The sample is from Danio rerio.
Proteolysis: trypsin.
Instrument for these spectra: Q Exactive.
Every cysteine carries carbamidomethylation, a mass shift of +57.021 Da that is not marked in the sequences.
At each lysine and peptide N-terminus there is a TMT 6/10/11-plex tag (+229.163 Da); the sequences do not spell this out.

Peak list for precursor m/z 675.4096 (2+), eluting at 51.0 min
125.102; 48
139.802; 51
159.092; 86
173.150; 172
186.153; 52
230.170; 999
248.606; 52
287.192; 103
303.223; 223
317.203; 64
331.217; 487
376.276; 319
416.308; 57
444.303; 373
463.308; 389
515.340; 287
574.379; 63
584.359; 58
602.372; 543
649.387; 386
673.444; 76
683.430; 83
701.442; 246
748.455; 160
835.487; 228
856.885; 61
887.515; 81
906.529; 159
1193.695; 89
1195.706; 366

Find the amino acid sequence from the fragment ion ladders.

With a charge of 2+, the precursor at m/z 675.4096 amounts to 1348.805 Da as a neutral molecule.

We read the y series from the C-terminus, starting from water plus a proton (19.018):
y1 376.276: +357.258 = K(+229.16)
y2 463.308: +87.032 = S
y3 649.387: +186.079 = W
y4 748.455: +99.068 = V
y5 835.487: +87.032 = S
y6 906.529: +71.042 = A
What is left from the last y ion to MH+: 443.28 = a gap that fits L/I + T, after taking off the terminal +229.16 (order open)

Stepping through the b ions from the N-terminus, beginning from a proton (1.007):
b1 331.217: +330.210 = T with the terminal +229.16
b2 444.303: +113.086 = L/I
b3 515.340: +71.037 = A
b4 602.372: +87.032 = S
b5 701.442: +99.070 = V
b6 887.515: +186.073 = W
Delta (MH+ - H2O - last b): 444.29 = a gap that fits K(+229.16) + S (order open)

Record: peptide TIASVWSK, matched; mass 1348.812 Da, calculated. Caveat: nothing in these steps tells L from I.

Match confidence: 99%
Matched peaks: [(230.170, "tag ion"), (602.372, "b4"), (331.217, "b1"), (463.308, "y2"), (649.387, "y3"), (444.303, "b2"), (376.276, "y1"), (515.340, "b3"), (701.442, "b5"), (835.487, "y5"), (303.223, "a1"), (748.455, "y4"), (906.529, "y6"), (159.092, "imm. W"), (683.430, "b5-18"), (887.515, "b6"), (673.444, "a5"), (574.379, "a4"), (584.359, "b4-18"), (416.308, "a2")]